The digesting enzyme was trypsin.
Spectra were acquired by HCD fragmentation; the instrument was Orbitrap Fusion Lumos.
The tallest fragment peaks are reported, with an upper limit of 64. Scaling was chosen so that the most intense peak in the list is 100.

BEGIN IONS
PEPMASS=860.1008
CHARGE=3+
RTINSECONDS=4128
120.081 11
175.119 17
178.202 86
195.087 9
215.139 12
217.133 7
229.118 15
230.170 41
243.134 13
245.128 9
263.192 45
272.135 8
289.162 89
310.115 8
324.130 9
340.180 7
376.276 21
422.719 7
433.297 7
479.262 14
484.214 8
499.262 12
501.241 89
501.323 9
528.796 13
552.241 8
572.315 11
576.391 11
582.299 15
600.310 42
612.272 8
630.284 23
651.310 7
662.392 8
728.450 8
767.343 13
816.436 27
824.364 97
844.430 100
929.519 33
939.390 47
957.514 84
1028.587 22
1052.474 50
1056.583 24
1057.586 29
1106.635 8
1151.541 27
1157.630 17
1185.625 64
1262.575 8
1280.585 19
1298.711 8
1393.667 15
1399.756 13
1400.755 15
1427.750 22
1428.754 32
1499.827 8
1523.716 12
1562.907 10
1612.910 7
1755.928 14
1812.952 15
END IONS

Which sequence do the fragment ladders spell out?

For the precursor at m/z 860.1008 in charge state 3+, the neutral mass is 2577.281 Da.

Start at 19.018 (water plus a proton) and follow the y series from the C-terminus:
y1 175.119: +156.101 = R
y? 289.162: +114.043 = possibly N, or G + G
y? 501.241: +212.079 = a mass that would fit D + P
y? 630.284: +129.043 = E
y? 767.343: +137.059 = H
y? 824.364: +57.021 = G
y? 939.390: +115.026 = D
y? 1052.474: +113.084 = L/I
y? 1151.541: +99.067 = V
y? 1280.585: +129.044 = E
y? 1393.667: +113.082 = L/I
From the end of the y ladder to the whole peptide (MH+): 1184.62 = a stretch of undetermined residues

b series | from N-terminus | start H+ (1.007):
b2 272.135: +271.128 = a mass that would fit D + R
b4 499.262: +227.127 = a mass that would fit A + R, or L/I + N, or Q + V
b5 600.310: +101.048 = T
b7 844.430: +244.120 = a mass that would fit F + P, or L/I + M
b8 957.514: +113.084 = L/I
b9 1056.583: +99.069 = V
b10 1185.625: +129.042 = E
b11 1298.711: +113.086 = L/I
b12 1427.750: +129.039 = E

Partial sequence: {271.128}{227.127}T{244.120}LVELEVLDGHE{212.079}{114.043}R. L = Leu or Ile.

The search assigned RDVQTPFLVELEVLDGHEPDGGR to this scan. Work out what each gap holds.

271.128 Da is RD, whose residues add up to 271.128.
227.127 Da is VQ, whose residues add up to 227.127.
244.120 Da is PF, whose residues add up to 244.121.
212.079 Da is PD, whose residues add up to 212.080.
114.043 Da is GG, whose residues add up to 114.043.
Total: 2577.282 Da calculated, 2577.281 Da from the precursor.

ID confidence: almost certain, 99%
Annotated peaks: 844.430 b7+, 824.364 y8+, 501.241 y5+, 289.162 y3+, 957.514 b8+, 1185.625 b10+, 1052.474 y10+, 939.390 y9+, 600.310 b5+, 929.519 a8+, 1428.754 b12+ isotope, 1057.586 b9+ isotope, 1151.541 y11+, 816.436 a7+, 1056.583 b9+, 630.284 y6+, 1028.587 a9+, 1427.750 b12+, 1280.585 y12+, 1157.630 a10+, 175.119 y1+, 229.118 internal VE, 1393.667 y13+, 582.299 b5-H2O+, 1400.755 a12+ isotope, 479.262 b8++, 767.343 y7+, 1399.756 a12+, 528.796 b9++, 243.134 internal EL, 215.139 internal EL-CO, 499.262 b4+, 572.315 a5+, 120.081 immonium F, 195.087 internal GH, 324.130 internal GHE, 245.128 internal PF, 272.135 b2+, 310.115 internal DGH, 612.272 y6-H2O+, 1298.711 b11+, 1262.575 y12-H2O+, 484.214 y5-NH3+, 422.719 b7++, 217.133 internal PF-CO, 340.180 b6-H2O++